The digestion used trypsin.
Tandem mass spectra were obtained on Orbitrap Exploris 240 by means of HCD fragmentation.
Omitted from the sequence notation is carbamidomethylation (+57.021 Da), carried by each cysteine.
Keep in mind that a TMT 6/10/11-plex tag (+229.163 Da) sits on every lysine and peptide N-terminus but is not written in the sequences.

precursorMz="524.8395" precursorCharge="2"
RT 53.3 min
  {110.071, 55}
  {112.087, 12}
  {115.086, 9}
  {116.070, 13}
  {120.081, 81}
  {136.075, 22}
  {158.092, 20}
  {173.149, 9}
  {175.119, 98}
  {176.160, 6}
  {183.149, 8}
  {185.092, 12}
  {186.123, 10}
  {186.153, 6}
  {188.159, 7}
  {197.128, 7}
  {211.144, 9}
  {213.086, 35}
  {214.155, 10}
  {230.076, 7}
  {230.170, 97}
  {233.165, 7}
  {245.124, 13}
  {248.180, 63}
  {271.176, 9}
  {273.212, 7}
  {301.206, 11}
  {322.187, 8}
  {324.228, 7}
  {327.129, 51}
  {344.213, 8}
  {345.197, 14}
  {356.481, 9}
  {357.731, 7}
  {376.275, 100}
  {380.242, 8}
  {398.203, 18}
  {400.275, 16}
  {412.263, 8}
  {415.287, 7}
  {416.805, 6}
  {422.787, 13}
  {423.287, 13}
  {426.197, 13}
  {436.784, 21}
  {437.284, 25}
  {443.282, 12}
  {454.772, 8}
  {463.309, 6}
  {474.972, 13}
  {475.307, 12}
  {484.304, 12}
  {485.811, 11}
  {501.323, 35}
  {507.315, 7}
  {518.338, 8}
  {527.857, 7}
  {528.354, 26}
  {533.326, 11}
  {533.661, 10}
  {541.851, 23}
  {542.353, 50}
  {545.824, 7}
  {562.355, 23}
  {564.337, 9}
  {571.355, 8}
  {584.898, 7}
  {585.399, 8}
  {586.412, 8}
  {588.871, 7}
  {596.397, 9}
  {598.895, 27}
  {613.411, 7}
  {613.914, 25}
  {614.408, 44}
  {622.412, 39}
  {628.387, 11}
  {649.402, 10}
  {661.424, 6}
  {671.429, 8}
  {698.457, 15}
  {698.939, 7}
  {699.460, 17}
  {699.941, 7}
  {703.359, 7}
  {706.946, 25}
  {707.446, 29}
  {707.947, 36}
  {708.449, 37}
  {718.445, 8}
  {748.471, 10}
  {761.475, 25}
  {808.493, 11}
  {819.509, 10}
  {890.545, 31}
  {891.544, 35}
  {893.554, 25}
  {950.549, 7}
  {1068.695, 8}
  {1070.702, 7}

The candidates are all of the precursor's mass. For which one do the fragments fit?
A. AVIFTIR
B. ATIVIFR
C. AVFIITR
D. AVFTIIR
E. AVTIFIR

E, which is AVTIFIR.

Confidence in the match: 0.99
Identified fragments: 175.119 = y1+ +R, 649.402 = y5+, 748.471 = y6+ +V, 301.206 = b1+ +A, 400.275 = b2+ +V, 501.323 = b3+ +T, 614.408 = b4+ +I, 761.475 = b5+ +F, 158.092 = y1-NH3+, 271.176 = y2-NH3+, 596.397 = b4-H2O+, 273.212 = a1+, 586.412 = a4+, 112.087 = R-NH3 immonium, 120.081 = F immonium, 230.170 = tag ion